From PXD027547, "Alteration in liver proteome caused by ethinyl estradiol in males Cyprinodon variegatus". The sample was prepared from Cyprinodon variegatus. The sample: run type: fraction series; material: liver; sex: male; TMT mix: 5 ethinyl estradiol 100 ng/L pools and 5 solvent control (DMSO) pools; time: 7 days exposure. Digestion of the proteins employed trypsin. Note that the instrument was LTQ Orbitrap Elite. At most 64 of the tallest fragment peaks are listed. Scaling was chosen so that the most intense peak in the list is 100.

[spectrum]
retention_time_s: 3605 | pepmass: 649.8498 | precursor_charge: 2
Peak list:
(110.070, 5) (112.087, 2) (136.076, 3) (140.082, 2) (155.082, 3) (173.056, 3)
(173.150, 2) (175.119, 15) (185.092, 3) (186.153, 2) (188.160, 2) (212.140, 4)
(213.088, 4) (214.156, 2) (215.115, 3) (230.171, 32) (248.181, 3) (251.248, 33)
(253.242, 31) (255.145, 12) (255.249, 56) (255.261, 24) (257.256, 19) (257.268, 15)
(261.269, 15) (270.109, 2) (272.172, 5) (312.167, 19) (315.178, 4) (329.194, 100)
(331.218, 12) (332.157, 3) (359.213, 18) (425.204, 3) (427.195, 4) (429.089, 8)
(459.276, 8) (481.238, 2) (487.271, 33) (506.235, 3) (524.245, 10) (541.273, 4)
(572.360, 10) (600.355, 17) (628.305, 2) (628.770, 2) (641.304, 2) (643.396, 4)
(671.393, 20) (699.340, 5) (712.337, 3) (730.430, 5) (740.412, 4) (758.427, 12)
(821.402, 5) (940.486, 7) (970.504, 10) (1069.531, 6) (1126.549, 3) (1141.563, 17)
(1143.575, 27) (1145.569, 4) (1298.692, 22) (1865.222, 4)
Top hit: (+229.16)-EQIASPDGPR
Probability correct: 99%
Molecular formula: C52[13C]4H92N15[15N]O19 | Monoisotopic mass: 1297.6829 Da | Bond coverage: 8 of 9 | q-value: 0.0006 | Organism: Cyprinodon variegatus | Neutral mass: 1297.685 Da | Order not shown by the fragments: P6-D7
Annotated peaks:
175.12,y1
272.17,y2
329.19,y3
541.27,y5
628.31,y6
699.34,y7
940.49,y9
359.21,b1
487.27,b2
600.36,b3
671.39,b4
758.43,b5
970.50,b7
255.15,y2-17
312.17,y3-17
427.20,y4-17
524.25,y5-17
740.41,b5-18
331.22,a1
459.28,a2
572.36,a3
643.40,a4
730.43,a5
1298.69,prec
155.08,internal-GP
173.06,internal-DG
185.09,internal-SP
213.09,internal-PD
270.11,internal-PDG
112.09,Imm-R-17
230.17,intact tag